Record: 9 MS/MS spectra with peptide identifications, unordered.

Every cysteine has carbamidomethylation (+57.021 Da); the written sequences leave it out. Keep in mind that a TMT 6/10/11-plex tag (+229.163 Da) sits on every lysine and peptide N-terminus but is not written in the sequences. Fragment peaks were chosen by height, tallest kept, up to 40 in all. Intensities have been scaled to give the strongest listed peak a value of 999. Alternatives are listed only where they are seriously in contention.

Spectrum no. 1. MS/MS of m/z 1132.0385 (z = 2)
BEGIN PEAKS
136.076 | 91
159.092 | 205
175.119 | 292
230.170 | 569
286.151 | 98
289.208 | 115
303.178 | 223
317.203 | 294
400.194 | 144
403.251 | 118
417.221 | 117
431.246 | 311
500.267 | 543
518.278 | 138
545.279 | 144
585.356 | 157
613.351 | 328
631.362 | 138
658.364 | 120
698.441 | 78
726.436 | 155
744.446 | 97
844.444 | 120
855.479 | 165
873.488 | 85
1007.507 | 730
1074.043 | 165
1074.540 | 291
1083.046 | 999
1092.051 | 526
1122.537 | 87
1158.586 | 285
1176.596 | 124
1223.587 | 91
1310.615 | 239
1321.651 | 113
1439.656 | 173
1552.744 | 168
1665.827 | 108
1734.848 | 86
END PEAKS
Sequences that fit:
* SNS(+79.97)LLESTDYWLQNQR [95%]
Peak annotations:
BEGIN PEAKS
136.076 | 91 [imm(Y)]
159.092 | 205 [imm(W)]
175.119 | 292 [y1]
230.170 | 569 [cleaved tag]
286.151 | 98 [y2-NH3]
289.208 | 115 [a1]
303.178 | 223 [y2]
317.203 | 294 [b1]
400.194 | 144 [y3-NH3]
403.251 | 118 [a2]
417.221 | 117 [y3]
431.246 | 311 [b2]
500.267 | 543 [b3-H3PO4]
518.278 | 138 [?]
545.279 | 144 [y4]
585.356 | 157 [?]
613.351 | 328 [b4-H3PO4]
631.362 | 138 [?]
658.364 | 120 [y5]
698.441 | 78 [?]
726.436 | 155 [b5-H3PO4]
744.446 | 97 [?]
844.444 | 120 [y6]
855.479 | 165 [b6-H3PO4]
873.488 | 85 [?]
1007.507 | 730 [y7]
1074.043 | 165 [?]
1074.540 | 291 [?]
1083.046 | 999 [precursor-H3PO4++]
1092.051 | 526 [?]
1122.537 | 87 [y8]
1158.586 | 285 [b9-H3PO4]
1176.596 | 124 [?]
1223.587 | 91 [y9]
1310.615 | 239 [y10]
1321.651 | 113 [b10-H3PO4]
1439.656 | 173 [y11]
1552.744 | 168 [y12]
1665.827 | 108 [y13]
1734.848 | 86 [y14-H3PO4]
END PEAKS

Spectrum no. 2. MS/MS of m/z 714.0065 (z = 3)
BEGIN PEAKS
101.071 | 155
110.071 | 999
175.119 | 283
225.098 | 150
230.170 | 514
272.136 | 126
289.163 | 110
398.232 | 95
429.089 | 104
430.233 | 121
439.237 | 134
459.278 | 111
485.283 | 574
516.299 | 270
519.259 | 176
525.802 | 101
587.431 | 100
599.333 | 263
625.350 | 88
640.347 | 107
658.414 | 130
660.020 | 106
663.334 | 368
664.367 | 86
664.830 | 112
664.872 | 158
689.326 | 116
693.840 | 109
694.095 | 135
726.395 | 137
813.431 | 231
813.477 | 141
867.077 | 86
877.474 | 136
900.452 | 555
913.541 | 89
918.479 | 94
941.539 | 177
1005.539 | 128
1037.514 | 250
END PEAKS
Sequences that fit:
* TGAGM(+15.99)ITQHSSTAS(+79.97)PVNR [98%]
Peak annotations:
BEGIN PEAKS
101.071 | 155 [imm(Q)]
110.071 | 999 [imm(H)]
175.119 | 283 [y1]
225.098 | 150 [int. HS]
230.170 | 514 [cleaved tag]
272.136 | 126 [y2-NH3]
289.163 | 110 [y2]
398.232 | 95 [?]
429.089 | 104 [?]
430.233 | 121 [?]
439.237 | 134 [?]
459.278 | 111 [b3]
485.283 | 574 [y4]
516.299 | 270 [b4]
519.259 | 176 [y10-H3PO4++]
525.802 | 101 [?]
587.431 | 100 [?]
599.333 | 263 [b5-CH4SO]
625.350 | 88 [y6-H3PO4]
640.347 | 107 [?]
658.414 | 130 [?]
660.020 | 106 [?]
663.334 | 368 [b5]
664.367 | 86 [?]
664.830 | 112 [?]
664.872 | 158 [?]
689.326 | 116 [?]
693.840 | 109 [?]
694.095 | 135 [?]
726.395 | 137 [y7-H3PO4]
813.431 | 231 [y8-H3PO4]
813.477 | 141 [?]
867.077 | 86 [?]
877.474 | 136 [b7]
900.452 | 555 [y9-H3PO4]
913.541 | 89 [?]
918.479 | 94 [?]
941.539 | 177 [?]
1005.539 | 128 [b8]
1037.514 | 250 [y10-H3PO4]
END PEAKS

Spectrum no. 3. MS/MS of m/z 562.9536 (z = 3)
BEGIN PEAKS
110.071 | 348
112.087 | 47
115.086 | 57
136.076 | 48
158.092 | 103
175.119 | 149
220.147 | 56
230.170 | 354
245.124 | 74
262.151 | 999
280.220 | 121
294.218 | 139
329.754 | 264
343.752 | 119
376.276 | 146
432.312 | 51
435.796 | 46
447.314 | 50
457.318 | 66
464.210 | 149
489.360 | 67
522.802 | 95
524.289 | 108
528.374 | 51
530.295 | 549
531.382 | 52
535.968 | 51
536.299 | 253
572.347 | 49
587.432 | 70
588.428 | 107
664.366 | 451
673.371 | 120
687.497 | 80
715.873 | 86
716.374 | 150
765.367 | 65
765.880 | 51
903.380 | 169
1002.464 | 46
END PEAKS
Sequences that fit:
* KVPSAS(+79.97)DSDSR [90%]
* KVPS(+79.97)ASDSDSR [5%]
Peak annotations (first sequence):
BEGIN PEAKS
110.071 | 348 [?]
112.087 | 47 [imm(R-NH3)]
115.086 | 57 [?]
136.076 | 48 [?]
158.092 | 103 [y1-NH3]
175.119 | 149 [y1]
220.147 | 56 [?]
230.170 | 354 [cleaved tag]
245.124 | 74 [y2-NH3]
262.151 | 999 [y2]
280.220 | 121 [?]
294.218 | 139 [b1++]
329.754 | 264 [?]
343.752 | 119 [b2++]
376.276 | 146 [?]
432.312 | 51 [?]
435.796 | 46 [b4++]
447.314 | 50 [?]
457.318 | 66 [?]
464.210 | 149 [y4]
489.360 | 67 [?]
522.802 | 95 [?]
524.289 | 108 [?]
528.374 | 51 [?]
530.295 | 549 [precursor-H3PO4+++]
531.382 | 52 [?]
535.968 | 51 [?]
536.299 | 253 [?]
572.347 | 49 [?]
587.432 | 70 [b1]
588.428 | 107 [?]
664.366 | 451 [b9-H3PO4++]
673.371 | 120 [?]
687.497 | 80 [?]
715.873 | 86 [?]
716.374 | 150 [?]
765.367 | 65 [?]
765.880 | 51 [?]
903.380 | 169 [y9-H3PO4]
1002.464 | 46 [?]
END PEAKS

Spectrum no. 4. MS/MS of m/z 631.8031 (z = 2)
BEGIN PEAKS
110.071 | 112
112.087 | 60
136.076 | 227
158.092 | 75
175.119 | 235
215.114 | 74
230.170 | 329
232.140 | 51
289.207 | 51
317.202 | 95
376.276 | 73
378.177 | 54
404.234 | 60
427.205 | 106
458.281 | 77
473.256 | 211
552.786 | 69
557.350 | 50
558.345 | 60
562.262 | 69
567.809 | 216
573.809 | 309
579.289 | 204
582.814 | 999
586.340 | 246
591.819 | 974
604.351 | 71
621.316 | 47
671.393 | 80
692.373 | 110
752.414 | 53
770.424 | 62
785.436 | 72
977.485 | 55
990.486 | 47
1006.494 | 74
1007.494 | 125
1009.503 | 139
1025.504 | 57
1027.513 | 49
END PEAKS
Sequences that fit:
* SSS(+79.97)LPSYGR [95%]
Peak annotations:
BEGIN PEAKS
110.071 | 112 [?]
112.087 | 60 [imm(R-NH3)]
136.076 | 227 [imm(Y)]
158.092 | 75 [y1-NH3]
175.119 | 235 [y1]
215.114 | 74 [y2-NH3]
230.170 | 329 [cleaved tag]
232.140 | 51 [y2]
289.207 | 51 [a1]
317.202 | 95 [b1]
376.276 | 73 [?]
378.177 | 54 [y3-NH3]
404.234 | 60 [b2]
427.205 | 106 [?]
458.281 | 77 [?]
473.256 | 211 [b3-H3PO4]
552.786 | 69 [?]
557.350 | 50 [?]
558.345 | 60 [?]
562.262 | 69 [y5-NH3]
567.809 | 216 [?]
573.809 | 309 [?]
579.289 | 204 [y5]
582.814 | 999 [precursor-H3PO4++]
586.340 | 246 [b4-H3PO4]
591.819 | 974 [?]
604.351 | 71 [?]
621.316 | 47 [?]
671.393 | 80 [?]
692.373 | 110 [y6]
752.414 | 53 [?]
770.424 | 62 [b6-H3PO4]
785.436 | 72 [?]
977.485 | 55 [?]
990.486 | 47 [?]
1006.494 | 74 [?]
1007.494 | 125 [?]
1009.503 | 139 [?]
1025.504 | 57 [?]
1027.513 | 49 [?]
END PEAKS

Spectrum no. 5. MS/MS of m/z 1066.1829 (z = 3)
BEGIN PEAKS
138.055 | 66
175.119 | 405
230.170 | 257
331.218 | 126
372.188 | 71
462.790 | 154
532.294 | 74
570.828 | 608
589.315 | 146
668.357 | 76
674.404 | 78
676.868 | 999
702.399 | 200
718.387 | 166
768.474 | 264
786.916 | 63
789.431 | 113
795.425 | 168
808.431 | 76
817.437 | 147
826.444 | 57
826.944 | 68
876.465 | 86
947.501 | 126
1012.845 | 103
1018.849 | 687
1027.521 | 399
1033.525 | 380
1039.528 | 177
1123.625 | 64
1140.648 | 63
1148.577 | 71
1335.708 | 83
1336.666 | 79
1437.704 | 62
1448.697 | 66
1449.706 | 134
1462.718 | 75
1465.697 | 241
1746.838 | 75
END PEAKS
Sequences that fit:
* TNSGISSASGGSTEPTT(+79.97)PDSERPAQALLR [98%]
Peak annotations:
BEGIN PEAKS
138.055 | 66 [?]
175.119 | 405 [y1]
230.170 | 257 [cleaved tag]
331.218 | 126 [b1]
372.188 | 71 [int. NSGI]
462.790 | 154 [y8++]
532.294 | 74 [b3]
570.828 | 608 [y10++]
589.315 | 146 [b4]
668.357 | 76 [y12-NH3++]
674.404 | 78 [a5]
676.868 | 999 [y12++]
702.399 | 200 [b5]
718.387 | 166 [y13-H3PO4++]
768.474 | 264 [y7]
786.916 | 63 [?]
789.431 | 113 [b6]
795.425 | 168 [?]
808.431 | 76 [?]
817.437 | 147 [y15-H3PO4++]
826.444 | 57 [?]
826.944 | 68 [?]
876.465 | 86 [b7]
947.501 | 126 [b8]
1012.845 | 103 [?]
1018.849 | 687 [?]
1027.521 | 399 [?]
1033.525 | 380 [precursor-H3PO4+++]
1039.528 | 177 [?]
1123.625 | 64 [y10-NH3]
1140.648 | 63 [y10]
1148.577 | 71 [b11]
1335.708 | 83 [y12-NH3]
1336.666 | 79 [b13]
1437.704 | 62 [a14]
1448.697 | 66 [?]
1449.706 | 134 [?]
1462.718 | 75 [b28-H3PO4++]
1465.697 | 241 [b14]
1746.838 | 75 [b17-H3PO4]
END PEAKS

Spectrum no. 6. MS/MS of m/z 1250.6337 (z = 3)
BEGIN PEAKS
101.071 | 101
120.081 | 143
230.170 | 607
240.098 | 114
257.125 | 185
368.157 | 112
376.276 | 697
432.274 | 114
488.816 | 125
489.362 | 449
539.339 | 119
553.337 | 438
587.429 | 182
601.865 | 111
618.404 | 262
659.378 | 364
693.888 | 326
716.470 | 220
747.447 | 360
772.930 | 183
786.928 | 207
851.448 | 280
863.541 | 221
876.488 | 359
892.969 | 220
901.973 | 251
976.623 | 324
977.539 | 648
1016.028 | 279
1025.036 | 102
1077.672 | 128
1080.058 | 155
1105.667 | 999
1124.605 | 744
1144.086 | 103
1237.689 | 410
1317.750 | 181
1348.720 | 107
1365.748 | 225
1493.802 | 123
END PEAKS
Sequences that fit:
* KEFLEPDS(+79.97)WETLDQQQLFTEEELK [99%]
Peak annotations:
BEGIN PEAKS
101.071 | 101 [imm(Q)]
120.081 | 143 [imm(F)]
230.170 | 607 [cleaved tag]
240.098 | 114 [?]
257.125 | 185 [int. QQ]
368.157 | 112 [?]
376.276 | 697 [y1]
432.274 | 114 [b3++]
488.816 | 125 [b4++]
489.362 | 449 [y2]
539.339 | 119 [?]
553.337 | 438 [b5++]
587.429 | 182 [b1]
601.865 | 111 [b6++]
618.404 | 262 [y3]
659.378 | 364 [b7++]
693.888 | 326 [b8-H3PO4++]
716.470 | 220 [b2]
747.447 | 360 [y4]
772.930 | 183 [?]
786.928 | 207 [b9-H3PO4++]
851.448 | 280 [b10-H3PO4++]
863.541 | 221 [b3]
876.488 | 359 [y5]
892.969 | 220 [?]
901.973 | 251 [b11-H3PO4++]
976.623 | 324 [b4]
977.539 | 648 [y6]
1016.028 | 279 [b13-H3PO4++]
1025.036 | 102 [?]
1077.672 | 128 [a5]
1080.058 | 155 [b14-H3PO4++]
1105.667 | 999 [b5]
1124.605 | 744 [y7]
1144.086 | 103 [b15-H3PO4++]
1237.689 | 410 [y8]
1317.750 | 181 [b7]
1348.720 | 107 [y9-NH3]
1365.748 | 225 [y9]
1493.802 | 123 [y10]
END PEAKS

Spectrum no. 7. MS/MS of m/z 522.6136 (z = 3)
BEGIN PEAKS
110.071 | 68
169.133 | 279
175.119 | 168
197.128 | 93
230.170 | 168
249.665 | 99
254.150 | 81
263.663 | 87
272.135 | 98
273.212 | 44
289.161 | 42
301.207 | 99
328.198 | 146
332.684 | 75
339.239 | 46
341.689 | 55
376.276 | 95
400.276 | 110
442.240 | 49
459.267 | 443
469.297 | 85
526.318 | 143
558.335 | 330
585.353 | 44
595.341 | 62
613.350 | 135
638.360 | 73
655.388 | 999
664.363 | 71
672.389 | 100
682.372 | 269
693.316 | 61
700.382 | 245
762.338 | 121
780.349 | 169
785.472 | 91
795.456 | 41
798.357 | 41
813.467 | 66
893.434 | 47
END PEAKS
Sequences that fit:
* AVS(+79.97)GSSLPVGINR [99%]
Peak annotations:
BEGIN PEAKS
110.071 | 68 [?]
169.133 | 279 [int. PV-CO]
175.119 | 168 [y1]
197.128 | 93 [int. PV]
230.170 | 168 [cleaved tag]
249.665 | 99 [?]
254.150 | 81 [int. PVG]
263.663 | 87 [?]
272.135 | 98 [y2-NH3]
273.212 | 44 [a1]
289.161 | 42 [y2]
301.207 | 99 [b1]
328.198 | 146 [y6++]
332.684 | 75 [?]
339.239 | 46 [?]
341.689 | 55 [?]
376.276 | 95 [?]
400.276 | 110 [b2]
442.240 | 49 [y4-NH3]
459.267 | 443 [y4]
469.297 | 85 [b3-H3PO4]
526.318 | 143 [b4-H3PO4]
558.335 | 330 [y5]
585.353 | 44 [?]
595.341 | 62 [?]
613.350 | 135 [b5-H3PO4]
638.360 | 73 [y6-NH3]
655.388 | 999 [y6]
664.363 | 71 [?]
672.389 | 100 [?]
682.372 | 269 [?]
693.316 | 61 [b5-H2O]
700.382 | 245 [b6-H3PO4]
762.338 | 121 [?]
780.349 | 169 [b6-H2O]
785.472 | 91 [?]
795.456 | 41 [?]
798.357 | 41 [b6]
813.467 | 66 [b7-H3PO4]
893.434 | 47 [b7-H2O]
END PEAKS

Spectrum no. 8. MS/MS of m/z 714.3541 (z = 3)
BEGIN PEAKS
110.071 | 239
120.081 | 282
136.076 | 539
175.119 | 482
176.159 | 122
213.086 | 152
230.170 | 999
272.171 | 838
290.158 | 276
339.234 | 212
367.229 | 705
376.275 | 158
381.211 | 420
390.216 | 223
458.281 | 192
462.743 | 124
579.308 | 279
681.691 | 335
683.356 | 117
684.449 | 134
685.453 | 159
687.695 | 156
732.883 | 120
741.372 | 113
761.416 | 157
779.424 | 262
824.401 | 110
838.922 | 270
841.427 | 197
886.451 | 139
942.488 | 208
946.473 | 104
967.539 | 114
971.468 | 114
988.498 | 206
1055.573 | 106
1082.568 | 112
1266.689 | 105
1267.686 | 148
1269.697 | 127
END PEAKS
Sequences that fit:
* HPDISYIFGTEGRS(+79.97)PR [98%]
Peak annotations:
BEGIN PEAKS
110.071 | 239 [imm(H)]
120.081 | 282 [imm(F)]
136.076 | 539 [imm(Y)]
175.119 | 482 [y1]
176.159 | 122 [?]
213.086 | 152 [int. PD]
230.170 | 999 [cleaved tag]
272.171 | 838 [y2]
290.158 | 276 [b3++]
339.234 | 212 [a1]
367.229 | 705 [b1]
376.275 | 158 [?]
381.211 | 420 [b5-H2O++]
390.216 | 223 [b5++]
458.281 | 192 [?]
462.743 | 124 [b6-H2O++]
579.308 | 279 [b3]
681.691 | 335 [precursor-H3PO4+++]
683.356 | 117 [y6-H3PO4]
684.449 | 134 [?]
685.453 | 159 [?]
687.695 | 156 [?]
732.883 | 120 [y13-H3PO4++]
741.372 | 113 [?]
761.416 | 157 [b5-H2O]
779.424 | 262 [b5]
824.401 | 110 [?]
838.922 | 270 [y15-H3PO4++]
841.427 | 197 [y8-H3PO4]
886.451 | 139 [b14-H3PO4++]
942.488 | 208 [b6]
946.473 | 104 [?]
967.539 | 114 [?]
971.468 | 114 [?]
988.498 | 206 [y9-H3PO4]
1055.573 | 106 [b7]
1082.568 | 112 [?]
1266.689 | 105 [?]
1267.686 | 148 [?]
1269.697 | 127 [?]
END PEAKS

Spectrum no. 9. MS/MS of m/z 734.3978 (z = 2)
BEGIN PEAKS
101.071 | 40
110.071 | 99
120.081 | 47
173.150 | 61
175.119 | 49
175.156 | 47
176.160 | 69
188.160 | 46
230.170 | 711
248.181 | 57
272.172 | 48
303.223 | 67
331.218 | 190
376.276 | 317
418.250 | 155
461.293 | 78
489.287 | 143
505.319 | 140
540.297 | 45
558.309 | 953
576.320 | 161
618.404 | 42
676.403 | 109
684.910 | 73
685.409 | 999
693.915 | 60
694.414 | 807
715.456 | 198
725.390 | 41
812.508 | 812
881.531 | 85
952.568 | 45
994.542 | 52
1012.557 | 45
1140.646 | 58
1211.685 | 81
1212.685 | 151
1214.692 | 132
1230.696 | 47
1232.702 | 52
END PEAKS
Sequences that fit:
* TSAS(+79.97)PPLEK [99%]
Peak annotations:
BEGIN PEAKS
101.071 | 40 [?]
110.071 | 99 [?]
120.081 | 47 [?]
173.150 | 61 [?]
175.119 | 49 [?]
175.156 | 47 [?]
176.160 | 69 [?]
188.160 | 46 [?]
230.170 | 711 [cleaved tag]
248.181 | 57 [?]
272.172 | 48 [?]
303.223 | 67 [a1]
331.218 | 190 [b1]
376.276 | 317 [y1]
418.250 | 155 [b2]
461.293 | 78 [a3]
489.287 | 143 [b3]
505.319 | 140 [y2]
540.297 | 45 [?]
558.309 | 953 [b4-H3PO4]
576.320 | 161 [?]
618.404 | 42 [y3]
676.403 | 109 [?]
684.910 | 73 [?]
685.409 | 999 [precursor-H3PO4++]
693.915 | 60 [?]
694.414 | 807 [?]
715.456 | 198 [y4]
725.390 | 41 [precursor-H2O++]
812.508 | 812 [y5]
881.531 | 85 [y6-H3PO4]
952.568 | 45 [y7-H3PO4]
994.542 | 52 [b8-H3PO4]
1012.557 | 45 [?]
1140.646 | 58 [?]
1211.685 | 81 [?]
1212.685 | 151 [?]
1214.692 | 132 [?]
1230.696 | 47 [?]
1232.702 | 52 [?]
END PEAKS

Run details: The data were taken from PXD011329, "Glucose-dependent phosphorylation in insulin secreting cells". organism=Rattus norvegicus. Enzyme: trypsin. Instrument of acquisition: LTQ Orbitrap Elite.